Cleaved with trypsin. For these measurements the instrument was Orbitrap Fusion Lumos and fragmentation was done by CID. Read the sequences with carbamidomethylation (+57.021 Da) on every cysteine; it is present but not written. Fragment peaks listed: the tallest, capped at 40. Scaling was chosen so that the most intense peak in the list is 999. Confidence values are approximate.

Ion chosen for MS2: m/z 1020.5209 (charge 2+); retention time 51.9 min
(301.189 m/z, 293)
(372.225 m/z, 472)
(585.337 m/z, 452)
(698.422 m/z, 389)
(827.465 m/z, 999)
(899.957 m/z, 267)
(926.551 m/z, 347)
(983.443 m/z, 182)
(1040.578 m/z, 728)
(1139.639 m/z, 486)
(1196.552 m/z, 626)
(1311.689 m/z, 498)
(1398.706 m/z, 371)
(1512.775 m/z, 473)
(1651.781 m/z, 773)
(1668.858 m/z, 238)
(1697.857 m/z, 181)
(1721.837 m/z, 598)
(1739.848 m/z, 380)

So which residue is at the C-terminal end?
K (lysine).

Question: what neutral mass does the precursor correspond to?
Result 2039.027 Da; calc: (m/z − 1.00728) × 2.

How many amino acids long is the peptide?
Residue count: 20.

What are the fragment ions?
301.189 [y3 +PGK], 372.225 [y4 +A], 585.337 [y6 +NV], 698.422 [y7 +I], 827.465 [y8 +E], 1040.578 [y10 +NV], 1139.639 [y11 +V], 1311.689 [y13 +GD], 1398.706 [y14 +S], 1512.775 [y15 +N], 1697.857 [y17 +GQ], 899.957 [y18++ +T], 1739.848 [b17], 983.443 [b10-NH3], 1196.552 [b12-NH3], 1651.781 [b16-NH3], 1721.837 [b17-H2O]

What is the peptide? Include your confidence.
QLTGQNSGDVNVEINVAPGK
Probability correct: 99%